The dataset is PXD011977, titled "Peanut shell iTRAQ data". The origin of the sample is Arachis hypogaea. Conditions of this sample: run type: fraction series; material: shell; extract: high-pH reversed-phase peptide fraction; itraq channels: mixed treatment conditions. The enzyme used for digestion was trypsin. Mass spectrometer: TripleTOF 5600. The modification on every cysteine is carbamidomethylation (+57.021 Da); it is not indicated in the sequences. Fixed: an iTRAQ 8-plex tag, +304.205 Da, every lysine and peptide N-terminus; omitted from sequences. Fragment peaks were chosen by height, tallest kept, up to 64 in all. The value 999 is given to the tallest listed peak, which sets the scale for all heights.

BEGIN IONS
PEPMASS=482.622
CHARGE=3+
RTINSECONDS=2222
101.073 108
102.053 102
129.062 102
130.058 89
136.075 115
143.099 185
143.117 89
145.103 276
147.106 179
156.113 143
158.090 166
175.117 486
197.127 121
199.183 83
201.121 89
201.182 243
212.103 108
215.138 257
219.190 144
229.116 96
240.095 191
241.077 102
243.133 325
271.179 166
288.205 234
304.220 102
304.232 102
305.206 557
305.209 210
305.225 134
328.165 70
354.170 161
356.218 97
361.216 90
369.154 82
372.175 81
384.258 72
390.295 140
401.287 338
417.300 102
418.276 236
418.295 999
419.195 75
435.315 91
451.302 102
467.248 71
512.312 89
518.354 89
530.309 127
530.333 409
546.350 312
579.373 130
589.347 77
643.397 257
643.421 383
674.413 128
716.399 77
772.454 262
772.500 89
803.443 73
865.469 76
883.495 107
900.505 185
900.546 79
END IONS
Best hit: LQQELELLR
P(correct): 99%
Competing matches: nothing close
Mods: only the fixed ones; Formula: C57[13C]7H112N17[15N]O19; Theoretical neutral mass: 1444.8556 Da; Backbone bonds with an ion: 8 of 8; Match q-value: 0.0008; Stretches of unproven order: none
Peak labels:
102.053  E immonium
158.090  y1-17
175.117  y1
215.138  int(EL-28)
243.133  int(EL)
271.179  y2-17
288.205  y2
305.209  cleaved tag
356.218  int(LEL)
372.175  int(ELE)
384.258  y3-17
390.295  a1
401.287  y3
418.295  b1
512.312  y4-18
518.354  a2
530.333  y4
546.350  b2
643.421  y5
674.413  b3
772.454  y6
803.443  b4
883.495  y7-17
900.505  y7